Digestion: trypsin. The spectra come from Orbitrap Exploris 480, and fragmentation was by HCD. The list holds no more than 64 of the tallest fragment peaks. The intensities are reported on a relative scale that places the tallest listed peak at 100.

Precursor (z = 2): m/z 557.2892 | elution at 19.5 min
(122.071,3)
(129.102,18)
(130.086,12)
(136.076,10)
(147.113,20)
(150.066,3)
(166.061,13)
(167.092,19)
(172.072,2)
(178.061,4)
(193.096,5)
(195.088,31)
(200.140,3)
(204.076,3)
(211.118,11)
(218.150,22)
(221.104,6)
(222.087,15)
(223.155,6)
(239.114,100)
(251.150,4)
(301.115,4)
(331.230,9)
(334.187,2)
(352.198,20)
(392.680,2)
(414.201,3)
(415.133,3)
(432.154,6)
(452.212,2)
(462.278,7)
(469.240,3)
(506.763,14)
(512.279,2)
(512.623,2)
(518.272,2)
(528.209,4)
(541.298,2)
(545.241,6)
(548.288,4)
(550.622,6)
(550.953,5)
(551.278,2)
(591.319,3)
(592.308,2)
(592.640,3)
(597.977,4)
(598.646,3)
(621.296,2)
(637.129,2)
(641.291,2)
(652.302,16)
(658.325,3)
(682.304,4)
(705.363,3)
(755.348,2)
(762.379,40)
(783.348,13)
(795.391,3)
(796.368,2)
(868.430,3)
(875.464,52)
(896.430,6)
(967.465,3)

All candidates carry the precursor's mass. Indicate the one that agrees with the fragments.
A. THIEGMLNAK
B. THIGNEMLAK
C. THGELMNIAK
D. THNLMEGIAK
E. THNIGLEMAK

The answer is B. Matched fragment ions of the b and y series: 9 for A, 15 for B, 9 for C, 9 for D and 8 for E.

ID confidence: 99%
Fragment matches: y1-18 (129.102); y1-17 (130.086); y1 (147.113); internal-GN (172.072); y2-18 (200.140); a2 (211.118); y2 (218.150); b2-18 (221.104); internal-HI-28 (223.155); b2 (239.114); internal-HI (251.150); internal-GNE (301.115); y3 (331.230); b3-18 (334.187); b3 (352.198); internal-IGNE (414.201); internal-GNEM (432.154); y4 (462.278); y9^2 (506.763); prec-18^2 (548.288); y5 (591.319); b6 (652.302); y6 (705.363); a7 (755.348); y7 (762.379); b7 (783.348); a8 (868.430); y8 (875.464); b8 (896.430); b9 (967.465)